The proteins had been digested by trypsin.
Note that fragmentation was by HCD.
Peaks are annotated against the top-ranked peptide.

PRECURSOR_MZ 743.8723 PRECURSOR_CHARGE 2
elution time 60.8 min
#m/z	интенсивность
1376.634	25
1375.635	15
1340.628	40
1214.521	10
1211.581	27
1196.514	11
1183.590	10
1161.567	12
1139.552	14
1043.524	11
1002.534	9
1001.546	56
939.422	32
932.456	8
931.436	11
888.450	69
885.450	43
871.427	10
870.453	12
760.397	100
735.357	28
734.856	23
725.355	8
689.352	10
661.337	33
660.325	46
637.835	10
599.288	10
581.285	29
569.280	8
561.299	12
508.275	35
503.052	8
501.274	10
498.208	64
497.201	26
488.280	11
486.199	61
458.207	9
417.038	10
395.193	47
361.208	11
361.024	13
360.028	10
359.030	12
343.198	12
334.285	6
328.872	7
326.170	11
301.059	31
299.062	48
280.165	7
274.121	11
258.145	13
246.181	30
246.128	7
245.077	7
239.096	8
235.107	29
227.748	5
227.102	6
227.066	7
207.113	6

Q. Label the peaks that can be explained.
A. 246.128 = int LC(cam)-CO, 258.145 = y2-H2O, 274.121 = int LC(cam), 326.170 = b3, 458.207 = a4, 486.199 = b4, 501.274 = y8 2+, 561.299 = y4, 581.285 = y9 2+, 599.288 = b5, 637.835 = y10 2+, 689.352 = y5, 734.856 = parent-H2O 2+, 735.357 = parent-NH3 2+, 760.397 = y6, 870.453 = y7-H2O, 871.427 = y7-NH3, 888.450 = y7, 1001.546 = y8, 1161.567 = y9, 1183.590 = a10, 1211.581 = b10, 1340.628 = b11

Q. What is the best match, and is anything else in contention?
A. (pyro)-QTLC(cam)LQAQREEK (0.99)

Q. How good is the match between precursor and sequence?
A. Theoretical m/z = 743.8696, thus error = +3.7 ppm.

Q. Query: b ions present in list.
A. b3, b4, b5, b10 and b11.

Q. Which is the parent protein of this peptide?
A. WASH complex subunit 2A (WASHC2A, Q641Q2), residues 591 to 602.

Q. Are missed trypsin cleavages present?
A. After R9; 1 in total.